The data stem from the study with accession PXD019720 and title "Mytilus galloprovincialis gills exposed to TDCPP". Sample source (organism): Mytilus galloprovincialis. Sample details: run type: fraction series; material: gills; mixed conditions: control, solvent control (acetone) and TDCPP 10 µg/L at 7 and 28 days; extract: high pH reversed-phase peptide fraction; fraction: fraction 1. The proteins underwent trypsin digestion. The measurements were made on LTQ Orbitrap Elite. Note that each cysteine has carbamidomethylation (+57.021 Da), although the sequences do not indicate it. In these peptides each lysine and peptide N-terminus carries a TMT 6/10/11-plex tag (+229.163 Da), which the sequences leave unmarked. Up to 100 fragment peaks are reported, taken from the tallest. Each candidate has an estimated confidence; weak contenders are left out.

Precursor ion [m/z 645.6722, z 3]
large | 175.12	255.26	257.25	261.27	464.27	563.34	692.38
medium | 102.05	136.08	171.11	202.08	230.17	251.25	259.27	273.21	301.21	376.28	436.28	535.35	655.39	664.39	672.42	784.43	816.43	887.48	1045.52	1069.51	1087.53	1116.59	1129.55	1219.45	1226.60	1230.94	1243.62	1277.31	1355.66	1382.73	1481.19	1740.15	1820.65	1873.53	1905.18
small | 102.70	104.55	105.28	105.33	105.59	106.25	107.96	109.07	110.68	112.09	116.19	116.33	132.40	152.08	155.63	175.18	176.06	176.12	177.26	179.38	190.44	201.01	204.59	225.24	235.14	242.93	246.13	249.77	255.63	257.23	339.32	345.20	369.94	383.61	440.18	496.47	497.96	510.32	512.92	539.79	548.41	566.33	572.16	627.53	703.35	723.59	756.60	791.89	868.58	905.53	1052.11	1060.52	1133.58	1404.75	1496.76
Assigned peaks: 692.38 = b4; 464.27 = b2; 563.34 = b3; 175.12 = y1; 1226.60 = y10-NH3; 230.17 = cleaved tag; 136.08 = imm Y; 102.05 = imm E; 1129.55 = y9-NH3; 301.21 = b1; 784.43 = y6-NH3; 655.39 = y5-NH3; 1243.62 = y10; 664.39 = a4; 1045.52 = y8; 672.42 = y5; 273.21 = a1; 535.35 = a3; 436.28 = a2; 112.09 = imm R-NH3
Candidates, best first:
1. AYVEPTDEELEVRR [99%]
Molecular formula: C81[13C]4H136N21[15N]O29
Explained intensity: 42%
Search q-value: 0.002
Observed mass: 1933.995 Da
Order not shown by the fragments: P5-T6, D7-E9, L10-R13